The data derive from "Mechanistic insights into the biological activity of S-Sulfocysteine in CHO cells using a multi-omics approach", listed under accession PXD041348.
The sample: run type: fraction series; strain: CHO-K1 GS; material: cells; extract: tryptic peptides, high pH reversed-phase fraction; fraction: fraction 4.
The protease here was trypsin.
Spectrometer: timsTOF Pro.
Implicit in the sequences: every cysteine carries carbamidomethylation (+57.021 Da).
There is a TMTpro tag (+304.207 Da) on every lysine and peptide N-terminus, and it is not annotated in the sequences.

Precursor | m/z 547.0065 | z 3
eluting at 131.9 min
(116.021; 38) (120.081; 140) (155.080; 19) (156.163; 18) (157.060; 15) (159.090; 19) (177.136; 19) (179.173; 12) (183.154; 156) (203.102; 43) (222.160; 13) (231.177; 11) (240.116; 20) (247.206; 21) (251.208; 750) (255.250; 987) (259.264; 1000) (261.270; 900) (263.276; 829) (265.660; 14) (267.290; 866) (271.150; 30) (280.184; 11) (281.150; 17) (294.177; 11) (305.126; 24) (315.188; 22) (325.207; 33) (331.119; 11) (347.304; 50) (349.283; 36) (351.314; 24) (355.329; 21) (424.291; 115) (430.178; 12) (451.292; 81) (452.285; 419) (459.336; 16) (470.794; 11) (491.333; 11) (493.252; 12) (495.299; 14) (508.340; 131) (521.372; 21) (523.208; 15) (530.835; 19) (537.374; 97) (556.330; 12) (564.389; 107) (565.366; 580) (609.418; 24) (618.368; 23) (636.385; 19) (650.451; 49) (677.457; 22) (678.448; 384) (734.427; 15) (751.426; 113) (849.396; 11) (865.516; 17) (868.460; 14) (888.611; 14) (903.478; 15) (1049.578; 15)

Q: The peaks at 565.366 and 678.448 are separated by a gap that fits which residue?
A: Observed difference: 113.082. Matching residue: leucine or isoleucine (L/I). Residue mass: 113.084.

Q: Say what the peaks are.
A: 508.340 (y2); 751.426 (y4); 452.285 (b1); 565.366 (b2); 678.448 (b3); 424.291 (a1); 537.374 (a2); 650.451 (a3); 120.081 (imm. F)

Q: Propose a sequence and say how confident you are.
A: FILPINEGK, 0.95

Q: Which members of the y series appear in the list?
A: y2 and y4.

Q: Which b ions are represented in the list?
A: b1, b2 and b3.

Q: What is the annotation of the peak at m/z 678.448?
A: The annotation at m/z 678.448 is b3, which stands for the first 3 residues (FIL), charge 1+.

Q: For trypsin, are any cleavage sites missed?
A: The peptide contains none.